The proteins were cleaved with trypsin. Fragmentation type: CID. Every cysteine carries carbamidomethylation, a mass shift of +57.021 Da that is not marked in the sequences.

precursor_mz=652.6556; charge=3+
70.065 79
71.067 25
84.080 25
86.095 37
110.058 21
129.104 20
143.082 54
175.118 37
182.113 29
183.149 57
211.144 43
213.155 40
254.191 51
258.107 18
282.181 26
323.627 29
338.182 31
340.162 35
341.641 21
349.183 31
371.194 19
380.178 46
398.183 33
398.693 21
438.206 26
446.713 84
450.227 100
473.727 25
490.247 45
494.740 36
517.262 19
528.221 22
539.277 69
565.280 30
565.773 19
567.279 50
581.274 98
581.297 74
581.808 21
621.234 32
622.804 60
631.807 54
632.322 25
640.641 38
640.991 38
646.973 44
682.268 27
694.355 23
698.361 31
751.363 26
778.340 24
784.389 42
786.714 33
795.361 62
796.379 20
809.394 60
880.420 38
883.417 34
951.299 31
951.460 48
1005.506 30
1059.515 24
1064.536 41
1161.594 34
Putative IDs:
1. QADEHTLPIAADLMTSSR (confidence 0.99)
Monoisotopic mass: 1954.9418 Da
Precursor error: +1.6 ppm
Intensity explained: 60%
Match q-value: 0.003
Precursor neutral mass: 1954.945 Da
Peptide ends: one end was not made by the enzyme
Order not fixed by the main ion series: Q1-T6
Labelled peaks:
175.118: y1
349.183: y3
450.227: y4
581.274: y5
694.355: y6
809.394: y7
880.420: y8
951.460: y9
1064.536: y10
1161.594: y11
581.297: y11++
682.268: b6
341.641: b6++
795.361: b7
398.183: b7++
446.713: b8++
1005.506: b9
631.807: b12++
778.340: b7-NH3
438.206: b8-NH3++
494.740: b9-NH3++
1059.515: b10-NH3
565.280: b11-H2O++
565.773: b11-NH3++
622.804: b12-H2O++
646.973: parent-NH3+++
143.082: internal AA
183.149: internal LP-CO
211.144: internal LP
258.107: internal AAD
282.181: internal PIA
371.194: internal IAAD
70.065: imm(P)
86.095: imm(L/I)